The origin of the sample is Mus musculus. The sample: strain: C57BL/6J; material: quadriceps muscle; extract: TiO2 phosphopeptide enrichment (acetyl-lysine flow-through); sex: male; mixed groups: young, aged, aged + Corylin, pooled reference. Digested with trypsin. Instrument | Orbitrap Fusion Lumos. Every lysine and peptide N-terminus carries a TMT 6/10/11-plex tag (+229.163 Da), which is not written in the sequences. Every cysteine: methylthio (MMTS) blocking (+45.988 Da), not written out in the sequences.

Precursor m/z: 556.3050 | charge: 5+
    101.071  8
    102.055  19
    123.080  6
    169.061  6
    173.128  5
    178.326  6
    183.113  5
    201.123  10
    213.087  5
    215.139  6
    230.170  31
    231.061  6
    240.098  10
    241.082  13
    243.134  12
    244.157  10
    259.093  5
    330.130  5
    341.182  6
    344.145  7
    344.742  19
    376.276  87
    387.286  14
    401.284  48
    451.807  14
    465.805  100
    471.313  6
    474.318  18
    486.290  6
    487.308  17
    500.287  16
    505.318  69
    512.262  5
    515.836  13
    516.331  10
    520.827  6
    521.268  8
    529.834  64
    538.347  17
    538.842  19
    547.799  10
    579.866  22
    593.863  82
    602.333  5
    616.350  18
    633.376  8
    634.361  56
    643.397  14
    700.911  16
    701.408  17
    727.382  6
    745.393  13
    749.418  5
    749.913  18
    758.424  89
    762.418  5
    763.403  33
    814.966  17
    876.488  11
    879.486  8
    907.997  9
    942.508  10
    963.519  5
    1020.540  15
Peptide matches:
* TKLEQQVDDLEGSLEQ(+0.98)EK: high, 98%
Modified residues: deamidation on Q16 | Bond coverage: 16 of 17 | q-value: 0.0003 | Neutral mass: 2776.489 Da | Order not fixed by the main ion series: T1-K2
Marked peaks:
101.071  immonium Q
102.055  immonium E
173.128  internal SL-CO
183.113  internal SL-H2O
201.123  internal SL
215.139  internal LE-CO
230.170  whole tag
231.061  internal DD
241.082  internal EQ(+0.98)-H2O
243.134  internal LE
244.157  y2-H2O++
259.093  internal EQ(+0.98)
330.130  internal VDD
344.145  internal DDL
344.742  b2++
376.276  y1
401.284  b3++
465.805  b4++
487.308  y2-H2O
505.318  y2
520.827  b5-H2O++
529.834  b5++
593.863  b6++
616.350  y3-H2O
634.361  y3
643.397  b7++
700.911  b8++
701.408  b8++ isotope
745.393  y4-H2O
749.418  b9-H2O++
749.913  b9-NH3++
758.424  b9++
763.403  y4
814.966  b10++
876.488  y5
879.486  b11++
907.997  b12++
942.508  b13-H2O++
963.519  y6
1020.540  y7